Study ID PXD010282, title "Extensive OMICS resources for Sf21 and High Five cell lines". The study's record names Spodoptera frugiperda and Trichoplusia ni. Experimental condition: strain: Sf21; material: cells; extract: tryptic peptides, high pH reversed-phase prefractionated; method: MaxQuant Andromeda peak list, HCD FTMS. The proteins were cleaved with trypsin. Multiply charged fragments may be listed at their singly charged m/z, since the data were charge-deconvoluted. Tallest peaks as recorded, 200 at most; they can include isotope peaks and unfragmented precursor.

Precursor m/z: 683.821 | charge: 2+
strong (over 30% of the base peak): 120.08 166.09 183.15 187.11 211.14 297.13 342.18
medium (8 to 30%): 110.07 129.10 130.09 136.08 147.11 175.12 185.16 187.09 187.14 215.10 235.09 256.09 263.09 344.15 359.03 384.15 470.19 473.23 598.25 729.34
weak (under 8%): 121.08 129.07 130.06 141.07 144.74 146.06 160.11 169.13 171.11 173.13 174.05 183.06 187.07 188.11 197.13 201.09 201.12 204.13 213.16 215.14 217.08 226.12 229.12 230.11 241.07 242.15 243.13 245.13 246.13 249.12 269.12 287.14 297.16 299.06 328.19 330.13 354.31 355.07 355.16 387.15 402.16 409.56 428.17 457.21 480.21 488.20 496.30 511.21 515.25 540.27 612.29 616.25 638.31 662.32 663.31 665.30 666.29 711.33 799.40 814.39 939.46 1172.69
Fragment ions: 120.08 is immonium F, 166.09 is y1, 187.11 is a2, 297.13 is y2, 342.18 is internal PIM, 729.34 is b7, 598.25 is b6-H2O, 215.10 is b2, 470.19 is b5-H2O, 330.13 is b3, 287.14 is internal GTQ, 711.33 is b7-H2O, 616.25 is b6, 121.08 is immonium F 13C, 387.15 is b4, 638.31 is y5, 428.17 is y3, 188.11 is a2 13C, 402.16 is internal DGTQ, 269.12 is internal GTQ-H2O, 488.20 is b5
Top hit: DVDGTQIPIMMF, probability 99%
Modified residues: none | Elemental formula: C60H95N13O19S2 | Monoisotopic mass: 1365.6309 Da | Explained intensity: 45% | Bonds covered: 9 of 11 | Specificity: one end was not made by the enzyme | Order taken from the database: D1-V2, P8-I9